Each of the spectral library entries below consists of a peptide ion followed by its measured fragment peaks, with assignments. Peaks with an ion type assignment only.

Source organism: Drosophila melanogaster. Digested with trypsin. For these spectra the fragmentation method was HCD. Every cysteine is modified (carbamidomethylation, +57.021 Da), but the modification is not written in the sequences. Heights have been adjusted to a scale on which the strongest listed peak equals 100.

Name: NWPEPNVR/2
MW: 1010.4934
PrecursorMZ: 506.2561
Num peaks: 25
102.056 2 immonium E
158.093 2 y1-NH3
159.092 22 immonium W
175.120 10 y1
199.109 5 internal PE-CO
212.104 2 internal PN
227.104 5 internal PE
243.147 1 y4²⁺
273.136 53 a2
274.188 1 y2
283.120 4 b2-H2O
284.104 8 b2-NH3
301.131 7 b2
311.173 2 internal PNV
356.194 3 y6²⁺
371.206 1 y3-NH3
468.258 5 y4-NH3
485.285 40 y4
497.745 2 prec-NH3²⁺
537.272 1 internal PEPNV
596.319 2 y5-H2O
614.329 4 y5
693.374 1 y6-H2O
694.357 2 y6-NH3
711.382 100 y6
Estimated probability: 0.99

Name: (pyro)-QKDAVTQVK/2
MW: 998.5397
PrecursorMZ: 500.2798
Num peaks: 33
101.072 4 immonium Q
129.103 100 y1-H2O
130.087 20 y1-NH3
147.113 33 y1
222.125 14 b2-H2O
223.109 3 b2-NH3
228.172 3 y2-H2O
240.135 37 b2
246.182 19 y2
286.140 5 internal DAV
311.172 4 internal VTQ-H2O
329.183 8 internal VTQ
337.152 12 b3-H2O
355.162 35 b3
356.230 6 y3-H2O
357.214 6 y3-NH3
369.179 3 b7-NH3²⁺
374.242 6 y3
387.189 6 internal DAVT
398.205 6 a4
400.220 3 internal AVTQ
426.200 22 b4
428.251 2 internal VTQV
475.289 54 y4
491.771 2 prec-NH3²⁺
497.274 13 a5
525.269 10 b5
574.358 29 y5
608.306 4 b6-H2O
645.396 23 y6
737.354 3 b7-NH3
754.373 5 b7
760.423 45 y7
Estimated probability: 0.99

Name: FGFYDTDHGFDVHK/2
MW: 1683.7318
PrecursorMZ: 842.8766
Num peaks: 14
110.072 59 immonium H
120.082 100 immonium F
129.103 48 y1-H2O
136.076 53 immonium Y
147.114 28 y1
284.173 30 y2
352.167 24 b3
383.241 28 y3
702.358 15 y6
839.420 24 y7
983.395 18 b8
1055.499 15 y9
1170.524 29 y10
1302.509 32 b11
Estimated probability: 0.99

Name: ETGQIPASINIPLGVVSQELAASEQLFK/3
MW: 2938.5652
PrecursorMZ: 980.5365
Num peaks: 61
101.072 16 immonium Q
120.082 18 immonium F
129.103 16 y1-H2O
130.087 20 y1-NH3
141.103 9 internal PA-CO
147.113 33 y1
169.098 16 internal PA
183.150 25 internal IP-CO
186.088 41 internal GQ
211.145 16 internal IP
216.099 23 internal SQ
231.098 9 b2
238.119 8 internal PAS-H2O
242.151 9 internal QI
243.136 12 internal EL
256.131 10 internal PAS
258.110 18 internal QE
268.167 63 y4²⁺
287.137 48 internal TGQ
294.182 49 y2
315.168 11 internal SIN
341.220 9 internal INI
345.141 33 internal SQE
367.236 37 internal PLGV
369.214 11 internal IPAS
398.168 48 b4-H2O
400.221 15 internal TGQI
407.267 24 y3
416.180 73 b4
458.227 17 internal SQEL
466.305 25 internal PLGVV
483.258 69 internal PASIN
501.268 29 a5
511.253 49 b5-H2O
518.299 9 y4-NH3
529.264 97 b5
535.326 31 y4
553.337 9 internal PLGVVS
596.343 100 internal PASINI
626.319 8 b6
664.369 28 y5
751.402 91 y6
784.390 18 b8
822.440 100 y7
879.459 10 b9-H2O
893.476 88 y8
897.472 17 b9
993.505 9 b10-H2O
1006.561 77 y9
1011.512 29 b10
1106.585 24 b11-H2O
1124.601 80 b11
1135.600 50 y10
1246.636 12 y11-NH3
1263.660 24 y11
1350.698 69 y12
1391.753 16 b14
1405.777 14 y27²⁺
1449.767 27 y13
1490.825 8 b15
1815.992 20 y17
Estimated probability: 0.99